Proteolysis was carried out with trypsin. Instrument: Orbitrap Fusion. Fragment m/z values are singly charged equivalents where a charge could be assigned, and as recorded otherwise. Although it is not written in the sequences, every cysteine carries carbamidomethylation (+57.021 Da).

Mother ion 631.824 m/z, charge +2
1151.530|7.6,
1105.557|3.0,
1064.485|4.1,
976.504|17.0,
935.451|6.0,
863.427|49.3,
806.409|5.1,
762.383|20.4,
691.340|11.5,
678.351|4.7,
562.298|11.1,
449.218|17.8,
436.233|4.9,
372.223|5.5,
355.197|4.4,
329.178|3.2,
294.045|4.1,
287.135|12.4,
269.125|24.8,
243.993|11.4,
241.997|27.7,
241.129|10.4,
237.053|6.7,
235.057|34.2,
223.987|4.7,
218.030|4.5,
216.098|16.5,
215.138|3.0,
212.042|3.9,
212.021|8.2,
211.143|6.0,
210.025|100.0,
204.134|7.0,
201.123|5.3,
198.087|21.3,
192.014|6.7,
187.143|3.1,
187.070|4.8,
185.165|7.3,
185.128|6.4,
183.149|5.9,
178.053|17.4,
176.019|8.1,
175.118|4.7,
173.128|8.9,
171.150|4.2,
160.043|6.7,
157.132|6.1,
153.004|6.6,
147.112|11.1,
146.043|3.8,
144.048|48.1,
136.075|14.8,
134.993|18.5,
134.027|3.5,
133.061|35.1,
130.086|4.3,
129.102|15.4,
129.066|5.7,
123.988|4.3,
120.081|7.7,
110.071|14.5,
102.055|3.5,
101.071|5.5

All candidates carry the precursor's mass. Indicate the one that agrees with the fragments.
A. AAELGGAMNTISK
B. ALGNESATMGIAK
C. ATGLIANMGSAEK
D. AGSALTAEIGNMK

Option D, AGSALTAEIGNMK. For the b and y ions, the match counts are 1 for A, 2 for B, 1 for C and 10 for D.

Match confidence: 0.99
Peak labels:
mz,ion
101.07,a2
102.06,imm. E
129.07,b2
129.10,y1-H2O
130.09,y1-NH3
147.11,y1
198.09,b3-H2O
216.10,b3
269.13,b4-H2O
287.14,b4
449.22,y4
562.30,y5
691.34,y6
762.38,y7
863.43,y8
976.50,y9